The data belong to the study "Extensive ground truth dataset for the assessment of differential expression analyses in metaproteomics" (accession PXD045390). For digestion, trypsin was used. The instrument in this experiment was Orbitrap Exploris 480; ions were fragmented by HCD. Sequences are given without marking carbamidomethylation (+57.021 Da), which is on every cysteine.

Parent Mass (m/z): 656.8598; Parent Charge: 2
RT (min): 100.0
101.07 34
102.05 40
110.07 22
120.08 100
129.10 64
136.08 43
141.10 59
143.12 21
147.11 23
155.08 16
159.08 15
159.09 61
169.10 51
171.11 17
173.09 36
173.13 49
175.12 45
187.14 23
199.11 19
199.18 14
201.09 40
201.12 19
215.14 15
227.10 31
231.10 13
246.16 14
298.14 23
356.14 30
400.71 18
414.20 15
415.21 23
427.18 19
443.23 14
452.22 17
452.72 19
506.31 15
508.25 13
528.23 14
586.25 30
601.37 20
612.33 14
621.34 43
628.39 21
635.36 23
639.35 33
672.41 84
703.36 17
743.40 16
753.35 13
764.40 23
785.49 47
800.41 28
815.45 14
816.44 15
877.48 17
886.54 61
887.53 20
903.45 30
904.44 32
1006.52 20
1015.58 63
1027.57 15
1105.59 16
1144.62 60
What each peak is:
y1	175.12
y2	246.16
y5	601.37
y6	672.41
y7	785.49
y8	886.54
y9	1015.58
y10	1144.62
y11++	621.34
b2	169.10
b3	298.14
b4	427.18
b5	528.23
y11-H2O++	612.33
a2	141.10
internal-PEE	356.14
E immonium	102.05
Possible sequences: {"APEETIAELIAR": "very strong"}
Modifications: none; Elemental formula: C57H97N15O20; Matched intensity: 37%; Cleavages seen: 9 of 11; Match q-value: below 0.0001; Measured neutral mass: 1311.705 Da; Residues whose order the peaks leave open: E8-I10
Probably co-isolated: AEEM[Oxidation]GVTKVELEELFAR, 3+, precursor 656.33. Ions: b2 201.09, y4 506.31, y5 635.36, y6 764.40, y7 877.48, y8 1006.52, y9 1105.59